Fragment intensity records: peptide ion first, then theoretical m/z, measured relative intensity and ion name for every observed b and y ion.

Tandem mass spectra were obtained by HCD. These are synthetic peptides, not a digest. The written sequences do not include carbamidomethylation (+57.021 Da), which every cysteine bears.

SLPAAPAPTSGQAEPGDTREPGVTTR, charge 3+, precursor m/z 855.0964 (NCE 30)
#1 175.12(18) (y1)
#2 201.12(24) (b2)
#3 276.17(3) (y2)
#4 298.18(24) (b3)
#5 369.21(33) (b4)
#6 440.25(84) (b5)
#7 508.78(92) (y9++)
#8 537.30(4) (b6)
#9 630.36(49) (y6)
#10 643.33(82) (y12++)
#11 707.85(12) (y13++)
#12 743.37(21) (y14++)
#13 759.40(5) (y7)
#14 807.40(11) (y15++)
#15 835.91(48) (y16++)
#16 879.42(55) (y17++)
#17 929.95(38) (y18++)
#18 978.47(315) (y19++)
#19 1013.99(82) (y20++)
#20 1016.55(77) (y9)
#21 1062.52(999) (y21++)
#22 1098.04(97) (y22++)
#23 1133.56(70) (y23++)
#24 1182.08(71) (y24++)
#25 1285.65(18) (y12)

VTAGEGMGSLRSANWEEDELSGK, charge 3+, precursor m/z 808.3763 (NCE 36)
#1 147.11(232) (y1)
#2 201.12(418) (b2)
#3 204.13(497) (y2)
#4 291.17(999) (y3)
#5 329.18(57) (b4)
#6 404.25(394) (y4)
#7 458.22(24) (b5)
#8 533.29(270) (y5)
#9 648.32(164) (y6)
#10 777.36(194) (y7)
#11 817.39(61) (y14++)
#12 860.91(42) (y15++)
#13 888.40(56) (b17++)
#14 889.42(283) (y16++)
#15 906.41(127) (y8)
#16 954.94(87) (y17++)
#17 983.45(378) (y18++)
#18 1047.97(28) (y19++)
#19 1076.48(203) (y20++)
#20 1092.48(72) (y9)
#21 1112.00(194) (y21++)
#22 1162.53(103) (y22++)
#23 1206.53(48) (y10)
#24 1217.59(23) (b13)
#25 1277.56(21) (y11)
#26 1331.64(35) (b14)
#27 1364.60(56) (y12)
#28 1777.84(20) (y16)

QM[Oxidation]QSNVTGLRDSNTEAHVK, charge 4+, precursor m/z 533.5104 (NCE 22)
#1 147.11(38) (y1)
#2 342.69(58) (y6++)
#3 454.28(82) (y4)
#4 476.58(168) (y13+++)
#5 509.60(44) (y14+++)
#6 583.32(82) (y5)
#7 605.23(407) (b5)
#8 619.31(111) (y17+++)
#9 629.29(74) (b17+++)
#10 635.33(45) (y11++)
#11 663.84(657) (y12++)
#12 667.31(38) (b12++)
#13 684.37(37) (y6)
#14 704.30(114) (b6)
#15 714.37(999) (y13++)
#16 724.33(55) (b13++)
#17 763.90(78) (y14++)
#18 774.86(69) (b14++)

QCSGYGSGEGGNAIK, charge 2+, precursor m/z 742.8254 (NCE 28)
#1 147.11(145) (y1)
#2 260.20(109) (y2)
#3 289.10(273) (b2)
#4 331.23(84) (y3)
#5 376.13(78) (b3)
#6 433.15(48) (b4)
#7 502.30(57) (y5)
#8 526.75(53) (y11++)
#9 559.32(230) (y6)
#10 596.21(46) (b5)
#11 598.78(64) (y13++)
#12 745.38(316) (y8)
#13 832.42(305) (y9)
#14 889.44(999) (y10)
#15 1052.50(189) (y11)
#16 1109.52(222) (y12)
#17 1196.55(449) (y13)

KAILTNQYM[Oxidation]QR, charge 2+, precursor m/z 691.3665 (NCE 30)
#1 175.12(147) (y1)
#2 200.14(187) (b2)
#3 303.18(52) (y2)
#4 313.22(466) (b3)
#5 426.31(390) (b4)
#6 450.21(41) (y3)
#7 527.36(128) (b5)
#8 591.80(41) (y9++)
#9 613.28(158) (y4)
#10 627.32(45) (y10++)
#11 741.33(173) (y5)
#12 855.38(412) (y6)
#13 932.52(35) (b8)
#14 956.43(999) (y7)
#15 1069.51(753) (y8)
#16 1182.59(456) (y9)
#17 1253.63(370) (y10)

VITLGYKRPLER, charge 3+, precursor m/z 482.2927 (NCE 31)
#1 175.12(51) (y1)
#2 213.16(66) (b2)
#3 304.16(1) (y2)
#4 314.21(16) (b3)
#5 335.70(2) (y5++)
#6 399.75(6) (y6++)
#7 466.29(1) (b8++)
#8 481.28(11) (y7++)
#9 509.79(145) (y8++)
#10 514.30(22) (y4)
#11 566.34(117) (y9++)
#12 616.86(999) (y10++)
#13 647.38(1) (b6)
#14 670.40(2) (y5)
#15 673.40(153) (y11++)
#16 1018.58(1) (y8)

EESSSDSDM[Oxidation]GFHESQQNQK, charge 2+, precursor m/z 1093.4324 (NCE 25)
#1 389.21(251) (y3)
#2 675.30(614) (y11++)
#3 732.36(835) (y6)
#4 776.33(913) (y13++)
#5 833.84(196) (y14++)
#6 837.27(341) (b8)
#7 861.41(264) (y7)
#8 877.36(502) (y15++)
#9 920.87(262) (y16++)
#10 964.39(999) (y17++)
#11 998.47(653) (y8)
#12 1020.38(709) (b18++)
#13 1028.91(231) (y18++)
#14 1188.40(201) (b11)
#15 1202.55(219) (y10)
#16 1325.46(197) (b12)
#17 1454.50(275) (b13)
#18 1551.65(260) (y13)

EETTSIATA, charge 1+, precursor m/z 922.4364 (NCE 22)
#1 191.10(41) (y2)
#2 259.09(55) (b2)
#3 262.14(44) (y3)
#4 360.14(85) (b3)
#5 375.22(74) (y4)
#6 461.19(155) (b4)
#7 462.26(161) (y5)
#8 548.22(428) (b5)
#9 563.30(135) (y6)
#10 661.30(882) (b6)
#11 664.35(154) (y7)
#12 732.34(999) (b7)
#13 833.39(607) (b8)

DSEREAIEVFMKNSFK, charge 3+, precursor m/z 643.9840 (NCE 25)
#1 147.11(665) (y1)
#2 332.11(75) (b3)
#3 344.65(138) (b6++)
#4 377.70(155) (y6++)
#5 401.19(81) (b7++)
#6 451.23(518) (y7++)
#7 465.71(494) (b8++)
#8 495.26(321) (y4)
#9 500.77(916) (y8++)
#10 515.25(308) (b9++)
#11 565.29(241) (y9++)
#12 588.78(171) (b10++)
#13 623.35(448) (y5)
#14 688.29(425) (b6)
#15 754.39(513) (y6)
#16 801.37(377) (b7)
#17 818.89(163) (b14++)
#18 864.44(81) (y14++)
#19 892.42(98) (b15++)
#20 901.46(809) (y7)
#21 930.42(999) (b8)
#22 1000.53(174) (y8)
#23 1029.48(435) (b9)
#24 1176.55(101) (b10)
#25 1307.59(93) (b11)